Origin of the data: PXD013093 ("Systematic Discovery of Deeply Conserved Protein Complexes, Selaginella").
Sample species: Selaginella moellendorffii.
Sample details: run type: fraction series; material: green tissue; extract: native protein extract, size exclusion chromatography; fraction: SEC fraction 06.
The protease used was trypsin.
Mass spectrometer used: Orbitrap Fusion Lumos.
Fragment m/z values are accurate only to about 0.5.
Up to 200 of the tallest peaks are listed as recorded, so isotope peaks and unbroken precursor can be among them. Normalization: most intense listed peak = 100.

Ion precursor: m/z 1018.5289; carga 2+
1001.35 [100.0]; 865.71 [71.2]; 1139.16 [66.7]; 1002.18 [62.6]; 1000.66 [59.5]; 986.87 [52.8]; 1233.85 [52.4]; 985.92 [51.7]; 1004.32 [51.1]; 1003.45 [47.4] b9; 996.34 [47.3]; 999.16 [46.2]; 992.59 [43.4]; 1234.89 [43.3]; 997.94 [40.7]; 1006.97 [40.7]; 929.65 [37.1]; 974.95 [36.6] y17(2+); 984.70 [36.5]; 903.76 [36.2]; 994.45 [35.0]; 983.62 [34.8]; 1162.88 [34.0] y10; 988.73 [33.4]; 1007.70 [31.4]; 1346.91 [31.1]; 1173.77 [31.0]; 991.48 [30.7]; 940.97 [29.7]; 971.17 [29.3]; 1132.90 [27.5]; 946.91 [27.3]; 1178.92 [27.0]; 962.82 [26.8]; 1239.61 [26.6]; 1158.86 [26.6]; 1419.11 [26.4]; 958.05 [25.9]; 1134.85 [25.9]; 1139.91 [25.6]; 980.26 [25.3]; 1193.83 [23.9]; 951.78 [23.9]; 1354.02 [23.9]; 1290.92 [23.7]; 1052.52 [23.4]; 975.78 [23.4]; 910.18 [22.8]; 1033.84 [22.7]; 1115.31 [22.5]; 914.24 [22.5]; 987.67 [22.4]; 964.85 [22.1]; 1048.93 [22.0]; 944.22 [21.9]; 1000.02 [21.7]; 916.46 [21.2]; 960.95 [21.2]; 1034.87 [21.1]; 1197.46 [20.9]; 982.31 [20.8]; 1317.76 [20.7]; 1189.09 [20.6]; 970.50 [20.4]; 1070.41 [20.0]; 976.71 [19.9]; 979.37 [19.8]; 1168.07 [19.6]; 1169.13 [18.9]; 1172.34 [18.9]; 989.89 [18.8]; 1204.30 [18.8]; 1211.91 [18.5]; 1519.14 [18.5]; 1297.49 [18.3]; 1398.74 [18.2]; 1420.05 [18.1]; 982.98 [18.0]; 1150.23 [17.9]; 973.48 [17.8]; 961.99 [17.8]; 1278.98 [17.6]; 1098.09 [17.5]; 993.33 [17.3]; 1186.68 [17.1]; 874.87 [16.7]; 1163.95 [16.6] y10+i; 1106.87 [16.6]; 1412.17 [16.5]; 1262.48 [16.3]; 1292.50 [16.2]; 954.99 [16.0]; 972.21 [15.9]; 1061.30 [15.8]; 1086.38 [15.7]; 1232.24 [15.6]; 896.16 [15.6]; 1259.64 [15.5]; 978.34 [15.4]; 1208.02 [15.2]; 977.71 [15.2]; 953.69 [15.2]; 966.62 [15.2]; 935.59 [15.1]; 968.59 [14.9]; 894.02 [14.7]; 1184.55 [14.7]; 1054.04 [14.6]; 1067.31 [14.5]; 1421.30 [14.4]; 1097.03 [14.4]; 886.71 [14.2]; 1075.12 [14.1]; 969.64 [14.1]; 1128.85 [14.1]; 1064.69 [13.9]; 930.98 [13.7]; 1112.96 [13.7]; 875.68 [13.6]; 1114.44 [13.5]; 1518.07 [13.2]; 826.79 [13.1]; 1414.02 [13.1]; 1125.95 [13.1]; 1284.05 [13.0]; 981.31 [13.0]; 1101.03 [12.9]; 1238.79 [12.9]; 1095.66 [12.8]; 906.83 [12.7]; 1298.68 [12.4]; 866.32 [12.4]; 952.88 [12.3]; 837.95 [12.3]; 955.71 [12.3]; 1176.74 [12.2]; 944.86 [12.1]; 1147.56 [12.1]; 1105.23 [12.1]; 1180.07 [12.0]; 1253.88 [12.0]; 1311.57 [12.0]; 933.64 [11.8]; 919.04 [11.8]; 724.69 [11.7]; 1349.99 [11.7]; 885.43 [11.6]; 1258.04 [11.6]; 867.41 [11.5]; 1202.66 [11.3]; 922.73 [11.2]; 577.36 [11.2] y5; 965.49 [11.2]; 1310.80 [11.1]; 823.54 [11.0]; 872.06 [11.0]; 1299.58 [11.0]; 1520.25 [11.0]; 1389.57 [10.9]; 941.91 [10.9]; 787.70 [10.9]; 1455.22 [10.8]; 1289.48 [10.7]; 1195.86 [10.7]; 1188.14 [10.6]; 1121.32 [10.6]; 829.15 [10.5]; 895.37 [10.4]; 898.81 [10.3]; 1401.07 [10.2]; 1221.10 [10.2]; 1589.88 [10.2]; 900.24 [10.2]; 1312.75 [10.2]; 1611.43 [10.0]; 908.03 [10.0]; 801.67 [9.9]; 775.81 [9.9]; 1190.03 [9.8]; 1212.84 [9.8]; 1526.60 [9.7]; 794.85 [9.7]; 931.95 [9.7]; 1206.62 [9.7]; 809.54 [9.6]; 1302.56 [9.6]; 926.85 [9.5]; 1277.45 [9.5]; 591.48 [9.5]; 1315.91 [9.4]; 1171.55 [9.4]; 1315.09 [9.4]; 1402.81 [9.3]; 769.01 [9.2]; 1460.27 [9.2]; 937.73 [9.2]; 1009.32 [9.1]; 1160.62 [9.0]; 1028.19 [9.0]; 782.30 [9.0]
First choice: SNM[Oxidation]GLVQQEPVLFSTTIR [90%]
Formula: C88H146N24O29S
Monoisotopic mass: 2035.0408 Da
Share of listed intensity explained: 4%
Cleavages seen: 4 of 17
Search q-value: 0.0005
Measured neutral mass: 2035.043 Da
Stretches of unproven order: N2-Q8, P10-F13, S14-R18